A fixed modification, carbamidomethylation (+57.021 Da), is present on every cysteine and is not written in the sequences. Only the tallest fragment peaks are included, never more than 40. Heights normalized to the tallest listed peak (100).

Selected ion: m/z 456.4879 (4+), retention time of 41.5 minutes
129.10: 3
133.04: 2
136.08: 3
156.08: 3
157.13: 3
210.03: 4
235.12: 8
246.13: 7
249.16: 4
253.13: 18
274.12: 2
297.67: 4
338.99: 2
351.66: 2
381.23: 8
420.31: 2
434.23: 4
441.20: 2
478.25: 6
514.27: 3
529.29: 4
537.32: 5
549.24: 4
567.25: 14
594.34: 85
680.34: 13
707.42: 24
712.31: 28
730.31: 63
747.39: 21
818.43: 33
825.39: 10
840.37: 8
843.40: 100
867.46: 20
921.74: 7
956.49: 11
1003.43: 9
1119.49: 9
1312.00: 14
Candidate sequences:
* LYGHDGSLICIGGVKPH - 0.99
Mods: only the fixed ones
Formula: C81H127N23O23S
Mass error: +1.6 ppm
Backbone bonds with an ion: 9 of 16
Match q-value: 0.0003
Precursor neutral mass: 1821.922 Da
Order taken from the database: L1-S7, G13-V14
Fragment ions:
129.10: 3 <?>
133.04: 2 <imm. C(cam)>
136.08: 3 <imm. Y>
156.08: 3 <y1>
157.13: 3 <?>
210.03: 4 <?>
235.12: 8 <y2-H2O>
246.13: 7 <int. IC-CO>
249.16: 4 <a2>
253.13: 18 <y2>
274.12: 2 <int. IC>
297.67: 4 <y6^2>
338.99: 2 <?>
351.66: 2 <?>
381.23: 8 <y3>
420.31: 2 <?>
434.23: 4 <y8^2>
441.20: 2 <?>
478.25: 6 <?>
514.27: 3 <?>
529.29: 4 <?>
537.32: 5 <y5>
549.24: 4 <?>
567.25: 14 <?>
594.34: 85 <y6>
680.34: 13 <?>
707.42: 24 <y7>
712.31: 28 <b7-H2O>
730.31: 63 <b7>
747.39: 21 <?>
818.43: 33 <?>
825.39: 10 <b8-H2O>
840.37: 8 <?>
843.40: 100 <b8>
867.46: 20 <y8>
921.74: 7 <?>
956.49: 11 <b9>
1003.43: 9 <?>
1119.49: 9 <?>
1312.00: 14 <?>

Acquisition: For digestion, trypsin was used. Instrument: Q Exactive.